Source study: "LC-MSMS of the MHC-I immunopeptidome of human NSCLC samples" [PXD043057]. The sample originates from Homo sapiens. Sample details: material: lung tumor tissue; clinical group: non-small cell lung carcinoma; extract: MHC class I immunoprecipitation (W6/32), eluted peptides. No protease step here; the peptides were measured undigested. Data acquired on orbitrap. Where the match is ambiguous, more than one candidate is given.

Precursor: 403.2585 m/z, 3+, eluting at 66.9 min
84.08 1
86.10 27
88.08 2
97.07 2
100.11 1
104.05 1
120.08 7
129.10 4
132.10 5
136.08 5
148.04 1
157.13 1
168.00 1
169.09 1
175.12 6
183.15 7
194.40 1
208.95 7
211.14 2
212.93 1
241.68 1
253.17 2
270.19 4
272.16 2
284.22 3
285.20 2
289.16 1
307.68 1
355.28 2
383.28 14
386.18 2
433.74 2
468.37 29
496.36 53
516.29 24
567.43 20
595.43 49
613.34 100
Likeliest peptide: IRIIVPLNNR (99%)
Precursor error: -2.0 ppm
Explained intensity: 87%
Bonds covered: 7 of 9
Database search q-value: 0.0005
Observed mass: 1206.754 Da
Order not shown by the fragments: I1-R2, L7-N8
Peak assignments: [(86.10, "immonium L/I"), (175.12, "y1"), (183.15, "internal PL-CO"), (211.14, "internal PL"), (253.17, "b2-NH3"), (270.19, "b2"), (289.16, "y2"), (355.28, "a3"), (383.28, "b3"), (386.18, "y3-NH3"), (468.37, "a4"), (496.36, "b4"), (516.29, "y4"), (567.43, "a5"), (595.43, "b5"), (613.34, "y5")]